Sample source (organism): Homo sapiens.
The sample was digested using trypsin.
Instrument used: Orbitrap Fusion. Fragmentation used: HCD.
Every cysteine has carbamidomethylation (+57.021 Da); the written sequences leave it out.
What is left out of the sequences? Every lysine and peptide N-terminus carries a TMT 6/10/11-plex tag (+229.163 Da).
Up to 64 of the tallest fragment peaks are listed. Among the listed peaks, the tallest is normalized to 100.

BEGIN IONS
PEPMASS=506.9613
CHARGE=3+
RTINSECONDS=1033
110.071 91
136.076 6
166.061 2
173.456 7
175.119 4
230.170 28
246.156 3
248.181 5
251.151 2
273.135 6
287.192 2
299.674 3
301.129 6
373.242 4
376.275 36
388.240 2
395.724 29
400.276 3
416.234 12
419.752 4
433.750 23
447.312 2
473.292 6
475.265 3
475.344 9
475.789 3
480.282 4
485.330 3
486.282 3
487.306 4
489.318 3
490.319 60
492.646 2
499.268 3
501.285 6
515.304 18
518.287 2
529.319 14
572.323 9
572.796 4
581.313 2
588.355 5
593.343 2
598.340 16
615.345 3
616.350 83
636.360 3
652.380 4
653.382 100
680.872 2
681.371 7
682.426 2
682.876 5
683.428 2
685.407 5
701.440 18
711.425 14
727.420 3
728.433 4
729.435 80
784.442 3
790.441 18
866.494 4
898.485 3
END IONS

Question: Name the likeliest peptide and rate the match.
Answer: GEVTIHYNK
Probability: 0.99

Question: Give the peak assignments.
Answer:
110.071	H immonium
136.076	Y immonium
230.170	whole tag
251.151	internal-IH
273.135	internal-HY-CO
287.192	b(1)
301.129	internal-HY
376.275	y(1)
388.240	a(2)
395.724	y(4)++
416.234	b(2)
433.750	b(6)++
473.292	y(2)-NH3
487.306	a(3)
490.319	y(2)
501.285	parent-NH3+++
515.304	b(3)
588.355	a(4)
598.340	b(4)-H2O
616.350	b(4)
636.360	y(3)-NH3
653.382	y(3)
701.440	a(5)
711.425	b(5)-H2O
729.435	b(5)
790.441	y(4)
866.494	b(6)

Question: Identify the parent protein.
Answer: PRKCA-binding protein (PICK1, Q9NRD5), residues 95 to 103.

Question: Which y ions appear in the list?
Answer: y1, y2, y3 and y4.

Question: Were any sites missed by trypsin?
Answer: None.

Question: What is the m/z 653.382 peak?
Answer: The ion observed at m/z 653.382 is y(3). It represents the last 3 residues (YNK), charge 1+.